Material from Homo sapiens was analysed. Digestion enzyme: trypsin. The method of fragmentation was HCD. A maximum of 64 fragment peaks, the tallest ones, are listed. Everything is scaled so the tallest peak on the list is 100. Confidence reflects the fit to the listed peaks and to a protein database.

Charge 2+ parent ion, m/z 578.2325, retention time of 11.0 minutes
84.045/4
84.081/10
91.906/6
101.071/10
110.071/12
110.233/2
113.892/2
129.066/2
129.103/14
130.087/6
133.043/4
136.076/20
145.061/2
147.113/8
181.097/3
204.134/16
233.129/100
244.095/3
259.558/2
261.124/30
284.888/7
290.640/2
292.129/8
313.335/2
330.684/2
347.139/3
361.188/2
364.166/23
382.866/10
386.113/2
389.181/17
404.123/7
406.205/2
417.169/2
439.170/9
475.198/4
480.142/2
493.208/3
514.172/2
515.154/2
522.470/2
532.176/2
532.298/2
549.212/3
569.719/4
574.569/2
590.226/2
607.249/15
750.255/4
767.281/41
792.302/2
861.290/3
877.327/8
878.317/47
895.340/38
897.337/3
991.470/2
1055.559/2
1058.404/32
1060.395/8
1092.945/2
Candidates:
  PYQC[Carbamidomethyl]NEC[Carbamidomethyl]GK, 70%
  PYQC[Carbamidomethyl]NQ[Deamidated]C[Carbamidomethyl]GK, 20%
The evidence is split between these peptides.
Neutral mass: 1154.450 Da
Labelled peaks (best match):
imm E-H2O: 84.045
imm K-NH3: 84.081
imm Q: 101.071
y1-H2O: 129.103
y1-NH3: 130.087
imm C(cam): 133.043
imm Y: 136.076
y1: 147.113
y2: 204.134
a2: 233.129
int. NE: 244.095
b2: 261.124
int. YQ: 292.129
y3-NH3: 347.139
a3: 361.188
y3: 364.166
int. C[Carbamidomethyl]NE-H2O: 386.113
b3: 389.181
int. C[Carbamidomethyl]NE: 404.123
y7-H2O²⁺: 439.170
y4-H2O: 475.198
y4: 493.208
b4: 549.212
prec-NH3²⁺: 569.719
y5-NH3: 590.226
y5: 607.249
y6-NH3: 750.255
y6: 767.281
b6: 792.302
y7-H2O: 877.327
y7-NH3: 878.317
y7: 895.340
y8: 1058.404